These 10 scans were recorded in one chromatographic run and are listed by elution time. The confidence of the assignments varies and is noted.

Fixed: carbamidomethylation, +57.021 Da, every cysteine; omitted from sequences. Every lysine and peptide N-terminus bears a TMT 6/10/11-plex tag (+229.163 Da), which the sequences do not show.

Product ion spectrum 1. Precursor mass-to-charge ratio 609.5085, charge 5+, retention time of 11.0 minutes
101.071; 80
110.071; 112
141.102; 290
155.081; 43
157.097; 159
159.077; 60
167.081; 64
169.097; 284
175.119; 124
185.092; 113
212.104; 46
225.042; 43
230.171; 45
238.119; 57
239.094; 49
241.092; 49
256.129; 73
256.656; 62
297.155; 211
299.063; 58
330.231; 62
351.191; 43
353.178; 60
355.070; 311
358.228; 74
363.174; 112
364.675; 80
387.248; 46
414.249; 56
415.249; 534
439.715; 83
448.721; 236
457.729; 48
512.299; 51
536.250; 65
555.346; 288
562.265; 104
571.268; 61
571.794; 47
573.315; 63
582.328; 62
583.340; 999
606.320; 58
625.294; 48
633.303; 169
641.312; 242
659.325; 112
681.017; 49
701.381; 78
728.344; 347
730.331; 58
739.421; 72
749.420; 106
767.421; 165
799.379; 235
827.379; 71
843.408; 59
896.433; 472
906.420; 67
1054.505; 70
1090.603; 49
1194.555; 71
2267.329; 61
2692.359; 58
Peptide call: GAGPAPSPAPAQPGHAPSPGGSAPASGGGSAHR at M+1
Match probability: 90%
Other candidates: none found
Ions assigned:
- imm(Q), 101.071
- imm(H), 110.071
- PA-CO internal, 141.102
- GP internal, 155.081
- PS-CO internal, 157.097
- SA internal, 159.077
- PS-H2O internal, 167.081
- PA internal, 169.097
- y1, 175.119
- PS internal, 185.092
- PGG internal, 212.104
- cleaved tag, 230.171
- APS-H2O internal, 238.119
- APS internal, 256.129
- PAQ internal, 297.155
- a2, 330.231
- b2, 358.228
- PGHA internal, 363.174
- y8++, 364.675
- b3, 415.249
- y10-H2O++, 439.715
- y10++, 448.721
- b4, 512.299
- a5, 555.346
- b5, 583.340
- y15++, 633.303
- y7, 641.312
- y8, 728.344
- b7-H2O, 749.420
- b7, 767.421
- y9, 799.379
- y10, 896.433
- y12, 1054.505

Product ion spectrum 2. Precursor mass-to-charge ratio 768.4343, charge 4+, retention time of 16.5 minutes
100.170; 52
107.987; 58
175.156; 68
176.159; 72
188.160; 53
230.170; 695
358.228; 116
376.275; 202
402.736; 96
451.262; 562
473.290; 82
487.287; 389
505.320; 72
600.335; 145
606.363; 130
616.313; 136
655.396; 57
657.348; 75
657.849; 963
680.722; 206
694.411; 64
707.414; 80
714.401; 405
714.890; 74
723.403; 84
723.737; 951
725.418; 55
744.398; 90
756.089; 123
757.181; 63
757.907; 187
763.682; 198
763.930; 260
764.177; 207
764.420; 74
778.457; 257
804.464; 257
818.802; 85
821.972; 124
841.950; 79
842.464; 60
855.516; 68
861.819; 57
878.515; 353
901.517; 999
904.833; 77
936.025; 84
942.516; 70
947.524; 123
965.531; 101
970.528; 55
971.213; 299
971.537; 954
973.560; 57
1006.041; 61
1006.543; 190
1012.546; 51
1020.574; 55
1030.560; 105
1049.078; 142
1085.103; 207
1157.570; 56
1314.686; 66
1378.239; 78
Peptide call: QEEKPEDISPAKEPPTTEK at M+1
Match probability: 99%
Other candidates: none found
Ions assigned:
- cleaved tag, 230.170
- b1, 358.228
- y1, 376.275
- y5++, 402.736
- y6++, 451.262
- b4++, 487.287
- y2, 505.320
- b6++, 600.335
- y3, 606.363
- b3, 616.313
- PAKE internal, 655.396
- b7++, 657.849
- b12+++, 680.722
- y8++, 694.411
- y4, 707.414
- b13+++, 723.737
- b14+++, 756.089
- b9++, 757.907
- precursor-H2O++++, 763.682
- precursor-NH3++++, 763.930
- precursor-NH3++++ isotope, 764.177
- y10++, 778.457
- y5, 804.464
- y16+++, 818.802
- y11++, 821.972
- b11++, 841.950
- y17+++, 861.819
- y12++, 878.515
- y6, 901.517
- y18+++, 904.833
- y13++, 936.025
- y7-H2O, 1012.546
- b12++, 1020.574
- y7, 1030.560
- y15++, 1049.078
- b13++, 1085.103
- b7, 1314.686

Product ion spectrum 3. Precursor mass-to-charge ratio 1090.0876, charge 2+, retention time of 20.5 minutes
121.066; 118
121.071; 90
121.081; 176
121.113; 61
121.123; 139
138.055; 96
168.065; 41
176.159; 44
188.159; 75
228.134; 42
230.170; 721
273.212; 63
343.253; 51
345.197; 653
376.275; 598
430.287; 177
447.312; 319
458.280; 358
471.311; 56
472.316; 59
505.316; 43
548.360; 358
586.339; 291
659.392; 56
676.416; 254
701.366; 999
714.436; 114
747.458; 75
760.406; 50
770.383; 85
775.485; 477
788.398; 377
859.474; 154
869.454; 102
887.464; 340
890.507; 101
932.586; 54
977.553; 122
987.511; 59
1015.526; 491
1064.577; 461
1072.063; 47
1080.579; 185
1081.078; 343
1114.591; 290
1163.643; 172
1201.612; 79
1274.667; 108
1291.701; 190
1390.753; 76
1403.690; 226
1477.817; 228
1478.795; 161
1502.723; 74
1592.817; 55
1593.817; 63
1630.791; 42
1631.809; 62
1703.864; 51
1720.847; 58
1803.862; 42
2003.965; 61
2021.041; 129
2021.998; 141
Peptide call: DIQDSVQVSSDVQTAK at M+1
Match probability: 99%
Other candidates: none found
Ions assigned:
- VQ internal, 228.134
- cleaved tag, 230.170
- b1, 345.197
- y1, 376.275
- a2, 430.287
- y2, 447.312
- b2, 458.280
- y3, 548.360
- b3, 586.339
- y4-NH3, 659.392
- y4, 676.416
- b4, 701.366
- a5, 760.406
- b5-H2O, 770.383
- y5, 775.485
- b5, 788.398
- a6, 859.474
- b6-H2O, 869.454
- b6, 887.464
- y6, 890.507
- y7, 977.553
- b7, 1015.526
- y8, 1064.577
- precursor-H2O++, 1080.579
- precursor-NH3++, 1081.078
- b8, 1114.591
- y9, 1163.643
- y10-NH3, 1274.667
- y10, 1291.701
- b11, 1403.690
- y13, 1592.817
- y13 isotope, 1593.817
- y14-NH3, 1703.864

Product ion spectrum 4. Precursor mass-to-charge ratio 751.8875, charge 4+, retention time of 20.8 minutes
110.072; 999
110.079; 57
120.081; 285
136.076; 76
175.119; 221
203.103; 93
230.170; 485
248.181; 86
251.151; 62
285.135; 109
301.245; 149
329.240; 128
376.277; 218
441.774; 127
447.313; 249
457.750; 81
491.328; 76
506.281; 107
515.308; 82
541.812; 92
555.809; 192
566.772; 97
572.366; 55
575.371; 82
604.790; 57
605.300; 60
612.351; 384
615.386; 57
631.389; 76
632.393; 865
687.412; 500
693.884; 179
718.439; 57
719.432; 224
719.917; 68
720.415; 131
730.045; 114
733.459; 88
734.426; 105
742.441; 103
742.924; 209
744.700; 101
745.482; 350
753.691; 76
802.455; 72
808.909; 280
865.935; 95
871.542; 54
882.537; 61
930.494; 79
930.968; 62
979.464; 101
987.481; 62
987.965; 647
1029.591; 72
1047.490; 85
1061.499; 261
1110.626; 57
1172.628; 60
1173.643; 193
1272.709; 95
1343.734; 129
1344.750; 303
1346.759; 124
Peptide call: TSRPENPVIYN[+0.9840]NNEDFHIGQAK at M+2
Match probability: 30%
Other candidates: TSRPENPVIYNNN[+0.9840]EDFHIGQAK at M+2 30%; TSRPENPVIYNN[+0.9840]NEDFHIGQAK at M+2 25%
Ions assigned (best match):
- imm(H), 110.072
- imm(F), 120.081
- imm(Y), 136.076
- cleaved tag, 230.170
- HI internal, 251.151
- FH internal, 285.135
- y1, 376.277
- y6++, 441.774
- y2, 447.313
- b6++, 457.750
- b7++, 506.281
- y7++, 515.308
- b8++, 555.809
- y3, 575.371
- b9++, 612.351
- y4, 632.393
- b10++, 693.884
- y5, 745.482
- y12++, 808.909
- y6, 882.537
- b15++, 987.481
- y7, 1029.591
- b8, 1110.626

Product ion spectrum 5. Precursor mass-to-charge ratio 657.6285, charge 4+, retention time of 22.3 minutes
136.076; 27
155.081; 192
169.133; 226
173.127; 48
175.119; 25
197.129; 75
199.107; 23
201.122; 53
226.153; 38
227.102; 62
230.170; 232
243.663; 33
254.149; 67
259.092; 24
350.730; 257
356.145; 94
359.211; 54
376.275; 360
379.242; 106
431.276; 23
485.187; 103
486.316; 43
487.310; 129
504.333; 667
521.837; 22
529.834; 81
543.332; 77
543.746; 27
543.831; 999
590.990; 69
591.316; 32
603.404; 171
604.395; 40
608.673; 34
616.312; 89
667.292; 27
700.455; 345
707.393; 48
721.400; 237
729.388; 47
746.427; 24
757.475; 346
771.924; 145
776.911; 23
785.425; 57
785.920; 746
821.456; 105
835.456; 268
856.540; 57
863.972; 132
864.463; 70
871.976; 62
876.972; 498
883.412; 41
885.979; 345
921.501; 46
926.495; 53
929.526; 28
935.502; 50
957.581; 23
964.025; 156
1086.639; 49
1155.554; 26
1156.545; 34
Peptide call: EAGELKPEEEVTVGPVQK at M+1
Match probability: 99%
Other candidates: none found
Ions assigned:
- GP internal, 155.081
- PV-CO internal, 169.133
- VT-CO internal, 173.127
- PV internal, 197.129
- PE-CO internal, 199.107
- VT internal, 201.122
- PE internal, 227.102
- cleaved tag, 230.170
- VGP internal, 254.149
- EE internal, 259.092
- y4++, 350.730
- PEE internal, 356.145
- b1, 359.211
- y1, 376.275
- y5++, 379.242
- PEEE internal, 485.187
- y2-NH3, 487.310
- y2, 504.333
- b6++, 543.831
- y3, 603.404
- b4, 616.312
- y4, 700.455
- b9++, 721.400
- y5, 757.475
- b10-H2O++, 776.911
- b10++, 785.920
- b11++, 835.456
- y6, 856.540
- b12-H2O++, 876.972
- b12++, 885.979
- y7, 957.581
- b14++, 964.025

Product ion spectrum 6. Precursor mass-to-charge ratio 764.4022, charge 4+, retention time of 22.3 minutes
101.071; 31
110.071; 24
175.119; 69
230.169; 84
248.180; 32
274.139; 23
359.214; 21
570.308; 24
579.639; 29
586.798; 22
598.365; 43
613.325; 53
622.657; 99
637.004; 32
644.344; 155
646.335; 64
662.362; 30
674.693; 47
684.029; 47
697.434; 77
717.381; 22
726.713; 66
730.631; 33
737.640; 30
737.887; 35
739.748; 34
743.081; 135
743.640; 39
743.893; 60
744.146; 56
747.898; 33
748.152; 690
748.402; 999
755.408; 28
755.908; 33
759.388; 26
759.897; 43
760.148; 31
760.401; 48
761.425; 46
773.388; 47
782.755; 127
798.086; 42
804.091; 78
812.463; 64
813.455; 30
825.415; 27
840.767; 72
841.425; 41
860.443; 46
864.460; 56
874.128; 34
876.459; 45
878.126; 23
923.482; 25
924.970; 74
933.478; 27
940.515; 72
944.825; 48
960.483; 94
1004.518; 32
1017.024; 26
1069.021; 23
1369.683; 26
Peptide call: EVADEVTRPRPAGEEALQDVQVM[+15.9949]LR at M+1
Match probability: 99%
Other candidates: none found
Ions assigned:
- imm(Q), 101.071
- y1, 175.119
- cleaved tag, 230.169
- b1, 359.214
- b14+++, 579.639
- y5-CH4SO, 598.365
- b15+++, 622.657
- b4, 644.344
- b16+++, 646.335
- y5, 662.362
- b17+++, 684.029
- y6-CH4SO, 697.434
- b18+++, 726.713
- precursor-CH4SO++++, 748.152
- precursor-CH4SO++++ isotope, 748.402
- precursor-NH3++++, 759.897
- precursor-NH3++++ isotope, 760.148
- precursor-NH3++++ 2nd isotope, 760.401
- y6, 761.425
- b5, 773.388
- b20+++, 798.086
- y21+++, 804.091
- y7-CH4SO, 812.463
- b21+++, 840.767
- b14-NH3++, 860.443
- y7, 876.459
- b15-NH3++, 924.970
- b15++, 933.478
- y8-CH4SO, 940.515
- b24+++, 960.483
- y8, 1004.518
- b17-NH3++, 1017.024

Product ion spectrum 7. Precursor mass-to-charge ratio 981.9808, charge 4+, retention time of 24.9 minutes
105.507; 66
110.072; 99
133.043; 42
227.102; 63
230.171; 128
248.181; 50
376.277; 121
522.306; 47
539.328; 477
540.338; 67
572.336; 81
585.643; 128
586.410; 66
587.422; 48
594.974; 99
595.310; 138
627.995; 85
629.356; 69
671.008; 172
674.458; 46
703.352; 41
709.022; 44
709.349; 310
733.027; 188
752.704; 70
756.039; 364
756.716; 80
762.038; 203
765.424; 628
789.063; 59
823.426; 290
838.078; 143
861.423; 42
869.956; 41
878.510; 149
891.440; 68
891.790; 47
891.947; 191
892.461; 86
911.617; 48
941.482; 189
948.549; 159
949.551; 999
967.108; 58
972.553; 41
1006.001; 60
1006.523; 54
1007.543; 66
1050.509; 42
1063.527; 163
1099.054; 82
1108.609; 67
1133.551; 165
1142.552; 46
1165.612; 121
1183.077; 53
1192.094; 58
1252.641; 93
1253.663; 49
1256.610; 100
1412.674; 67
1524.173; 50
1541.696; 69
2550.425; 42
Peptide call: SKPWGENICN[+0.9840]HVEDASVECSGTEIPEPGPLR at M+1
Match probability: 80%
Other candidates: SKPWGEN[+0.9840]ICNHVEDASVECSGTEIPEPGPLR at M+1 10%
Ions assigned (best match):
- imm(H), 110.072
- imm(C(cam)), 133.043
- PE internal, 227.102
- cleaved tag, 230.171
- y5-NH3, 522.306
- y5, 539.328
- b6++, 572.336
- b11+++, 594.974
- b11+++ isotope, 595.310
- b12+++, 627.995
- b7++, 629.356
- b13+++, 671.008
- b2, 674.458
- b14+++, 709.349
- b15+++, 733.027
- b16+++, 762.038
- y7, 765.424
- b10++, 823.426
- b18+++, 838.078
- y8, 878.510
- y17-NH3++, 891.440
- b11++, 891.947
- b12++, 941.482
- b13++, 1006.001
- y9, 1007.543
- b14++, 1063.527
- b15++, 1099.054
- y10, 1108.609
- b16-H2O++, 1133.551
- b16++, 1142.552
- y11, 1165.612
- b17-H2O++, 1183.077
- b17++, 1192.094
- y12, 1252.641
- b18++, 1256.610
- y13, 1412.674
- y14, 1541.696

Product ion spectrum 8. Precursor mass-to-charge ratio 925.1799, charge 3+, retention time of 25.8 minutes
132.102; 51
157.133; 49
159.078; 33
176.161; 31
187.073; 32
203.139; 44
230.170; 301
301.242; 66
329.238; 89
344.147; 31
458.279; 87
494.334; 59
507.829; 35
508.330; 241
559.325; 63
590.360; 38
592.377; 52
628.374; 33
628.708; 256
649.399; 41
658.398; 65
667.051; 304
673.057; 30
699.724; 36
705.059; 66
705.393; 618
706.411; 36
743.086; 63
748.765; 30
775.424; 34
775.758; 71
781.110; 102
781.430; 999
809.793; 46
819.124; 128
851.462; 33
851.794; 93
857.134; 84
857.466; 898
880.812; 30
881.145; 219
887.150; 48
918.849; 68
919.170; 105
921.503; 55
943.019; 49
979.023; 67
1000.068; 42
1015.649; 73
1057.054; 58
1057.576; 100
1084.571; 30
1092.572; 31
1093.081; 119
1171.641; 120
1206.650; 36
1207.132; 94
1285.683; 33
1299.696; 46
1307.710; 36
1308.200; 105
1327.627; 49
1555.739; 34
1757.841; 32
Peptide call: VETVKPANNKDDDIDIDAI at M+1
Match probability: 99%
Other candidates: none found
Ions assigned:
- y1, 132.102
- y2, 203.139
- cleaved tag, 230.170
- a1, 301.242
- b1, 329.238
- b2, 458.279
- b5++, 508.330
- b3, 559.325
- b7++, 592.377
- b8++, 649.399
- b4, 658.398
- b9++, 706.411
- precursor-H2O+++, 918.849
- precursor-NH3+++, 919.170
- b12++, 1000.068
- b5, 1015.649
- b13++, 1057.576
- b15++, 1171.641
- b17++, 1285.683
- y14, 1757.841

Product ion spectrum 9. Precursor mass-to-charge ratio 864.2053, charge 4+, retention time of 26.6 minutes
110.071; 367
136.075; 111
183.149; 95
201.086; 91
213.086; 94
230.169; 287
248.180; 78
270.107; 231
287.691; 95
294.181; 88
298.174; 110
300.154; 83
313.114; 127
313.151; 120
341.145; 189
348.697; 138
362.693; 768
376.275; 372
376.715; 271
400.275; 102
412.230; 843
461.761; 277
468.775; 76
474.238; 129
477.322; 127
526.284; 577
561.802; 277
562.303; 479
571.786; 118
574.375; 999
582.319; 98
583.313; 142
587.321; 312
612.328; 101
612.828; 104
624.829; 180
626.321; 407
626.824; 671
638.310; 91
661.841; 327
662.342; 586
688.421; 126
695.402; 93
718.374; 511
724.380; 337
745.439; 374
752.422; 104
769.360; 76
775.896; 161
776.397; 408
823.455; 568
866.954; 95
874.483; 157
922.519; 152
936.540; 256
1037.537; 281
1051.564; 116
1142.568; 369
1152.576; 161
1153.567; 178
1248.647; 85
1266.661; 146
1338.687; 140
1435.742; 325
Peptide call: HSQLGAINDTIPDGAPLSPPVPLYHQAGNSR at M+2
Match probability: 90%
Other candidates: none found
Ions assigned:
- imm(H), 110.071
- imm(Y), 136.075
- cleaved tag, 230.169
- PDG internal, 270.107
- PPV internal, 294.181
- PLS internal, 298.174
- PDGA internal, 341.145
- b5++, 376.715
- b6++, 412.230
- b7++, 468.775
- y10++, 571.786
- b3, 582.319
- b9++, 583.313
- b10-H2O++, 624.829
- b4, 695.402
- y13++, 718.374
- b5, 752.422
- y7, 769.360
- b6, 823.455
- y16++, 866.954
- b7, 936.540
- y10, 1142.568
- b10-H2O, 1248.647
- b10, 1266.661
- y12, 1338.687
- y13, 1435.742

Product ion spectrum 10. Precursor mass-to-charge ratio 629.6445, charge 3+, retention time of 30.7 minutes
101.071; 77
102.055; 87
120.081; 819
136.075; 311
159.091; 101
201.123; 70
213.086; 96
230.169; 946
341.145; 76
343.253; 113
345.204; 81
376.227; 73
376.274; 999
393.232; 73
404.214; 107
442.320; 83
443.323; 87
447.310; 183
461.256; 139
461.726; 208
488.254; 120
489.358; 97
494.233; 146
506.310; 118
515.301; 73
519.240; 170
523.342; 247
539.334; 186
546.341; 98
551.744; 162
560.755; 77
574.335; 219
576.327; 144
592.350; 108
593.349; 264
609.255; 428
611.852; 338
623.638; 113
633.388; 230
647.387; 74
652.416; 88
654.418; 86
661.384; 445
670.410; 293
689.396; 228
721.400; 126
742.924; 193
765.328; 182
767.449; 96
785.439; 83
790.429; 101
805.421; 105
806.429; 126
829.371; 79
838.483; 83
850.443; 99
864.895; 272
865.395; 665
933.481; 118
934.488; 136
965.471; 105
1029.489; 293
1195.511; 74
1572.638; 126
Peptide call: GSSLFEDDDFFK + a sodium ion in place of a proton (+21.982 Da) (site open)
Match probability: 90%
Other candidates: none found
Ions assigned:
- imm(E), 102.055
- imm(F), 120.081
- cleaved tag, 230.169
- y1, 376.274
- b3, 461.256
- y5++, 461.726
- y2-NH3, 506.310
- y6++, 519.240
- y2, 523.342
- a4, 546.341
- b4, 574.335
- precursor-H2O+++, 623.638
- y3, 670.410
- b5, 721.400
- y4, 785.439
- b6, 850.443
- b7, 965.471

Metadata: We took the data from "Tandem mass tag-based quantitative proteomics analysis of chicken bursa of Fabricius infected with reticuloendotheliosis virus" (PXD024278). Sample origin: Gallus gallus. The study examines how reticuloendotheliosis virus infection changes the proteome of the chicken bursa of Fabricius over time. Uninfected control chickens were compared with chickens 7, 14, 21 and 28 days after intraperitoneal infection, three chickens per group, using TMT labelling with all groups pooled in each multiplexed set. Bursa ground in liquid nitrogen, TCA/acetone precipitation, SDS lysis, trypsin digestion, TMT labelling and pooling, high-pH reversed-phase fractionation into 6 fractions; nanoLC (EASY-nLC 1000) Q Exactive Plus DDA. Protease used: trypsin. Peptides were fragmented with HCD and the spectra were recorded on Q Exactive Plus.